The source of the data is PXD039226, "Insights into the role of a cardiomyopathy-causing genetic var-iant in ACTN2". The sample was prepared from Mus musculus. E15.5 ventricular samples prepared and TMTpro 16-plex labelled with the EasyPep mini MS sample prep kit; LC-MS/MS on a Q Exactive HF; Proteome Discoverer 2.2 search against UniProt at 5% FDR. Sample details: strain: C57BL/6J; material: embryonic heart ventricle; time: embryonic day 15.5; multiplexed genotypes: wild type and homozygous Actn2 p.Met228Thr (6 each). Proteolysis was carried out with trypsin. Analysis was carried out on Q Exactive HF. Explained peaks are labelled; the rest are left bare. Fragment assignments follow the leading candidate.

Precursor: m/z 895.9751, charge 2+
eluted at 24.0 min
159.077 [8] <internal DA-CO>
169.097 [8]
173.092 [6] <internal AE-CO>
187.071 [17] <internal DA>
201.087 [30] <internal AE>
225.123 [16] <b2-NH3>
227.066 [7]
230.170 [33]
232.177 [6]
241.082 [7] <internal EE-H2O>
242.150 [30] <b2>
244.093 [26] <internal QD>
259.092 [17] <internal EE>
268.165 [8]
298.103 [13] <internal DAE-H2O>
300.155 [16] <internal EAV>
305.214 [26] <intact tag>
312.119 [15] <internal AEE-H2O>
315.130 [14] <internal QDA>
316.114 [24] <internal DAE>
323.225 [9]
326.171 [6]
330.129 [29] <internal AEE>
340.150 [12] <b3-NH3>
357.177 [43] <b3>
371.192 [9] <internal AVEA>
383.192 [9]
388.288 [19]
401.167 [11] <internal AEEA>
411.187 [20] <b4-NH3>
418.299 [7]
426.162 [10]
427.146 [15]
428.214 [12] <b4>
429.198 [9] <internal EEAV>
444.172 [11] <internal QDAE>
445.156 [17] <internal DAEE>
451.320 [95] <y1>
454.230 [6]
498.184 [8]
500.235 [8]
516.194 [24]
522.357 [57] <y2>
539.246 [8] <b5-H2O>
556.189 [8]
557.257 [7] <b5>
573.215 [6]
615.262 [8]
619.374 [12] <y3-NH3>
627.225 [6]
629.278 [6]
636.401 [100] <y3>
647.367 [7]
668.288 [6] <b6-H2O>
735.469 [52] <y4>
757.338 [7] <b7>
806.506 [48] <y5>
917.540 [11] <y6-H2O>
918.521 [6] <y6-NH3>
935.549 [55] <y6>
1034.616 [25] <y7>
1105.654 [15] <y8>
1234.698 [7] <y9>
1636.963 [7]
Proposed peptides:
- LQDAEEAVEAVNAK[+304.2071] [near certain]
Precursor mass error: -1.5 ppm; Share of listed intensity explained: 80%; Bonds covered: 12 of 13; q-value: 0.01; Neutral mass: 1789.936 Da